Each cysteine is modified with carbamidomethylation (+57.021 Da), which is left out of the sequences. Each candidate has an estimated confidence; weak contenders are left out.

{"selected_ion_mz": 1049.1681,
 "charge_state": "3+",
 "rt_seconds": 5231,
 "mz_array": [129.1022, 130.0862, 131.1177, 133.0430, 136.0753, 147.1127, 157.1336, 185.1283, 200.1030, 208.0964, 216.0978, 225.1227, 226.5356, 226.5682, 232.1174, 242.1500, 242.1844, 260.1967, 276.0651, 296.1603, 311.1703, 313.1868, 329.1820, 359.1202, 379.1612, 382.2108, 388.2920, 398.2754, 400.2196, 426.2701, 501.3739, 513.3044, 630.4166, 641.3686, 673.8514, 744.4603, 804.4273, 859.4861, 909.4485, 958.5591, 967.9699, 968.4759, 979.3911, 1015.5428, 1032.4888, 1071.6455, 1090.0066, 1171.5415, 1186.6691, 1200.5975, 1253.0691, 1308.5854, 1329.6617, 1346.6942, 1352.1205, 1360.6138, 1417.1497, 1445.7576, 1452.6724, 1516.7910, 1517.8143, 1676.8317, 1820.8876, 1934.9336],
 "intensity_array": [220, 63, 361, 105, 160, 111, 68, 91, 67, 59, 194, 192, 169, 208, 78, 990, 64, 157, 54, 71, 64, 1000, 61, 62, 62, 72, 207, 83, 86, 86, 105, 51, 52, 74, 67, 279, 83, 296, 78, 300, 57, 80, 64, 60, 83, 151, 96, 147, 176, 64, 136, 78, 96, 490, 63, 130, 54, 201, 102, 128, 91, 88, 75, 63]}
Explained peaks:
147.1127,y(1)
260.1967,y(2)
388.2920,y(3)
501.3739,y(4)
630.4166,y(5)
744.4603,y(6)
859.4861,y(7)
958.5591,y(8)
1071.6455,y(9)
1186.6691,y(10)
1346.6942,y(11)
673.8514,y(11)++
1445.7576,y(12)
1516.7910,y(13)
1676.8317,y(14)
1820.8876,y(16)
1934.9336,y(17)
967.9699,y(17)++
1032.4888,y(18)++
1090.0066,y(19)++
1171.5415,y(20)++
1253.0691,y(21)++
1360.6138,y(23)++
1417.1497,y(24)++
1452.6724,y(25)++
242.1500,b(2)
313.1868,b(3)
426.2701,b(4)
513.3044,b(5)
641.3686,b(6)
804.4273,b(7)
129.1022,y(1)-H2O
130.0862,y(1)-NH3
242.1844,y(2)-H2O
1329.6617,y(11)-NH3
225.1227,b(2)-NH3
296.1603,b(3)-NH3
1308.5854,b(11)-NH3
398.2754,a(4)
157.1336,int. AL-CO
185.1283,int. AL
200.1030,int. QA
216.0978,int. SQ
276.0651,int. CD
311.1703,int. LSQ-H2O
329.1820,int. LSQ
359.1202,int. DEN
379.1612,int. SQY
400.2196,int. QALS
133.0430,imm C(cam)
136.0753,imm Y
968.4759,y(17)++ 13C
First choice: LQALSQYYDENGSCAVCDIVDNEIKLK
Confidence: high
Elemental formula: C134H213N35O48S2
Precursor error: +2.6 ppm
Cleavages seen: 24 of 26
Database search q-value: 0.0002
Taxon: Fervidobacterium pennivorans
Residues whose order the peaks leave open: L1-Q2, G12-S13

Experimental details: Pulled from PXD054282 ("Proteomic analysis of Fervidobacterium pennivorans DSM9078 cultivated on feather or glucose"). Origin (species): Fervidobacterium pennivorans DSM 9078. Cleavage enzyme: trypsin. The instrument was Orbitrap Exploris 480.